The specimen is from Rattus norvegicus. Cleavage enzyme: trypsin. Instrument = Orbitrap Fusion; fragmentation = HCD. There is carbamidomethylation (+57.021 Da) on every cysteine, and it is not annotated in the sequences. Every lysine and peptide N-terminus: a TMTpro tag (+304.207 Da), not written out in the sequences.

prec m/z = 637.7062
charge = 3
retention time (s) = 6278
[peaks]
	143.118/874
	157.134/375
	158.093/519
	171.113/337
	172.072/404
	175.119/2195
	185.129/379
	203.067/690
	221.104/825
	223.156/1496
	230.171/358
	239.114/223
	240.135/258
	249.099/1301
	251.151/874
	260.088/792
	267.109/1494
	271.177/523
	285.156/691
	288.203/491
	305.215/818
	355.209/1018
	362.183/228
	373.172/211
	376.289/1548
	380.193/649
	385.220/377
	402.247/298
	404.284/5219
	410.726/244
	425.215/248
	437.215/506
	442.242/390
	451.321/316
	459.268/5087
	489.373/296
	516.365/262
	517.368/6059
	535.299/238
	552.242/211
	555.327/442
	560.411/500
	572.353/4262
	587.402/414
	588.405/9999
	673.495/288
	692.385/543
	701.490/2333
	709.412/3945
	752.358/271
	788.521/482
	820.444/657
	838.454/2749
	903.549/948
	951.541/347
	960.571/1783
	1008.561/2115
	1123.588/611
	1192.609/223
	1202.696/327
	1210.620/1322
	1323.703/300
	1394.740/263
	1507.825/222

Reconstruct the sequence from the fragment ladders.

With a charge of 3+, the precursor at m/z 637.7062 amounts to 1910.097 Da as a neutral molecule.

y ions read from the C-terminal end; the starting point is water plus a proton (19.018):
y1 175.119: +156.101 = R
y2 288.203: +113.084 = L/I
y3 402.247: +114.044 = N
y4 459.268: +57.021 = G
y5 572.353: +113.085 = L/I
y6 709.412: +137.059 = H
y7 838.454: +129.042 = E
y8 951.541: +113.087 = L/I
y9 1008.561: +57.020 = G
y10 1123.588: +115.027 = D
y11 1210.620: +87.032 = S
y12 1323.703: +113.083 = L/I
y13 1394.740: +71.037 = A
y14 1507.825: +113.085 = L/I
From the last y ion to the intact peptide (MH+): 403.28 = V with the terminal +304.21

The b ladder begins at 1.007 (a proton) and is read from the N-terminus:
b1 404.284: +403.277 = V with the terminal +304.21
b2 517.368: +113.084 = L/I
b3 588.405: +71.037 = A
b4 701.490: +113.085 = L/I
b5 788.521: +87.031 = S
b6 903.549: +115.028 = D
b7 960.571: +57.022 = G
b9 1202.696: +242.125 = a gap consistent with E + L/I

The sequence assigned to this spectrum is VLAISDGIEHIGNLR, and its computed mass is 1910.091 Da. The mass differences alone cannot distinguish L from I.

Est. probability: 99%
Annotation:
143.118 internal GI-CO
157.134 internal LA-CO
158.093 y1-NH3
171.113 internal GI
172.072 internal GN
175.119 y1
185.129 internal LA
203.067 internal SD
223.156 internal HI-CO
239.114 internal EH-CO
249.099 internal EH-H2O
251.151 internal HI
260.088 internal SDG
267.109 internal EH
271.177 y2-NH3
285.156 internal IGN
288.203 y2
305.215 cleaved tag
355.209 y6++
362.183 internal IEH-H2O
373.172 internal ISDG
376.289 a1
380.193 internal IEH
385.220 y3-NH3
402.247 y3
404.284 b1
410.726 y7-H2O++
437.215 internal GIEH
442.242 y4-NH3
459.268 y4
489.373 a2
517.368 b2
555.327 y5-NH3
560.411 a3
572.353 y5
588.405 b3
673.495 a4
692.385 y6-NH3
701.490 b4
709.412 y6
788.521 b5
820.444 y7-H2O
838.454 y7
903.549 b6
951.541 y8
960.571 b7
1008.561 y9
1123.588 y10
1192.609 y11-H2O
1202.696 b9
1210.620 y11
1323.703 y12
1394.740 y13
1507.825 y14